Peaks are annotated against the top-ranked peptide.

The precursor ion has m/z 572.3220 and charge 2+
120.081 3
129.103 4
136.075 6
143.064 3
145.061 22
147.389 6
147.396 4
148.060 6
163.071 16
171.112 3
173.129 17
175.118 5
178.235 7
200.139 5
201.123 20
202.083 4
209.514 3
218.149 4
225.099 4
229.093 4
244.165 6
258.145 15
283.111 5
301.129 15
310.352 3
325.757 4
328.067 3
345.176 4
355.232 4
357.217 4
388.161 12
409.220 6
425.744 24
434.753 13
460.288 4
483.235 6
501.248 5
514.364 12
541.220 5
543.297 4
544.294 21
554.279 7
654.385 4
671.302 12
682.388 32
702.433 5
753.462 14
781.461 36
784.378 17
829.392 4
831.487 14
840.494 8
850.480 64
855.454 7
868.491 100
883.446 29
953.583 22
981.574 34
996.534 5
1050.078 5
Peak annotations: 163.071 [y2], 682.388 [b6], 781.461 [b7], 868.491 [b8], 434.753 [b8 2+], 981.574 [b9], 145.061 [y2-H2O], 258.145 [y3-H2O], 345.176 [y4-H2O], 850.480 [b8-H2O], 425.744 [b8-H2O 2+], 201.123 [a2], 753.462 [a7], 840.494 [a8], 953.583 [a9], 171.112 [int LG], 357.217 [int VSLG]
Interpretation: VERPTVVSLGS [0.90]
Elemental formula: C49H86N14O17
Theoretical neutral mass: 1142.6295 Da
Mass error: -0.1 ppm
Share of listed intensity explained: 58%
Protein's organism: Trichoplusia ni
Observed mass: 1142.629 Da
Order not fixed by the main ion series: V1-V6, G10-S11

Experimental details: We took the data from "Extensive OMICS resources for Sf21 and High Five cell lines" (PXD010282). Species in the dataset: Spodoptera frugiperda and Trichoplusia ni. Conditions of this sample: strain: High Five; material: cells; extract: tryptic peptides, high pH reversed-phase prefractionated; method: MaxQuant Andromeda peak list, HCD FTMS. Proteins were subjected to digestion with trypsin. Multiply charged fragments may be listed at their singly charged m/z, since the data were charge-deconvoluted.